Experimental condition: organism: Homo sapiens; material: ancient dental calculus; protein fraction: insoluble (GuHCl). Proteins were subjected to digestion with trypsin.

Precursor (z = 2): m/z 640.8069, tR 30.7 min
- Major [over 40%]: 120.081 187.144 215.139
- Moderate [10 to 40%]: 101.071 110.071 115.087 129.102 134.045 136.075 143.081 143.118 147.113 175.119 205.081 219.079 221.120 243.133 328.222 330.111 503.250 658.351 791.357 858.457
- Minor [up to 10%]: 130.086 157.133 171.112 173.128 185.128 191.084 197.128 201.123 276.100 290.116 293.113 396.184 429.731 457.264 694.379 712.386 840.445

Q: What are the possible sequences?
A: TLLETTAQM(ox)AAD (high)

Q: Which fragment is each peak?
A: 134.05 -> y1; 205.08 -> y2; 215.14 -> b2; 328.22 -> b3; 457.26 -> b4; 858.46 -> b8; 197.13 -> b2-H2O; 712.39 -> b7-H2O; 840.45 -> b8-H2O; 187.14 -> a2; 115.09 -> int AA-CO; 143.08 -> int AA; 191.08 -> int M(ox)A-CO; 219.08 -> int M(ox)A; 243.13 -> int LE; 276.10 -> int QM(ox); 290.12 -> int M(ox)AA; 101.07 -> Imm-Q

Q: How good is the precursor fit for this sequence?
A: The calculated value is m/z 640.8056, and the resulting error is +2.1 ppm.